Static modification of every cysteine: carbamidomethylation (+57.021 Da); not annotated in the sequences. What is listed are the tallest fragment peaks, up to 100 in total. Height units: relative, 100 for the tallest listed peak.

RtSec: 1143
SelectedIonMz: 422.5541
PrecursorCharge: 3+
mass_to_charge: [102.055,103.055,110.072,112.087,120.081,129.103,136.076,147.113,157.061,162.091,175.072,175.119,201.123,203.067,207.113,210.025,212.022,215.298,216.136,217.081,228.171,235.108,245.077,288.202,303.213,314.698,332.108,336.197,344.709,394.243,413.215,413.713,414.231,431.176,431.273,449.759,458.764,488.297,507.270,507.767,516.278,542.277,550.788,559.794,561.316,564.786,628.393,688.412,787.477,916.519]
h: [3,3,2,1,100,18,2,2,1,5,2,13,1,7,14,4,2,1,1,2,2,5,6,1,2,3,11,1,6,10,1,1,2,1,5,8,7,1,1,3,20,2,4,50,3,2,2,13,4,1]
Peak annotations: 102.055 E immonium, 112.087 R-NH3 immonium, 120.081 F immonium, 175.072 SD-CO internal, 175.119 y(1), 203.067 SD internal, 207.113 a(2), 217.081 DE-CO internal, 228.171 VK internal, 235.108 b(2), 245.077 DE internal, 303.213 y(2), 332.108 SDE internal, 336.197 y(5)-NH3++, 344.709 y(5)++, 394.243 y(6)++, 431.176 SDEV internal, 431.273 y(3), 449.759 y(7)-H2O++, 458.764 y(7)++, 507.270 y(8)-H2O++, 507.767 y(8)-NH3++, 516.278 y(8)++, 550.788 y(9)-H2O++, 559.794 y(9)++, 688.412 y(5), 787.477 y(6), 916.519 y(7)
Leading candidate: FSDEVKEQKR, confident, 99%
Formula: C54H88N16O19
Error: -0.5 ppm
Protein match: Light harvesting complex protein (LHCP27, D7FKU2)
Residues: 83-92
Organism: Ectocarpus siliculosus
Precursor neutral mass: 1264.640 Da
Order not fixed by the main ion series: K6-E7

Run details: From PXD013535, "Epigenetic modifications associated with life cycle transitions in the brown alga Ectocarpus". Sample from Ectocarpus siliculosus. Sample details: strain: Ec32; material: histones from isolated nuclei; extract: acid-extracted histones, SDS-PAGE gel band, protease digest. Peptides were generated by digestion with trypsin. Acquisition: HCD on Q Exactive HF-X.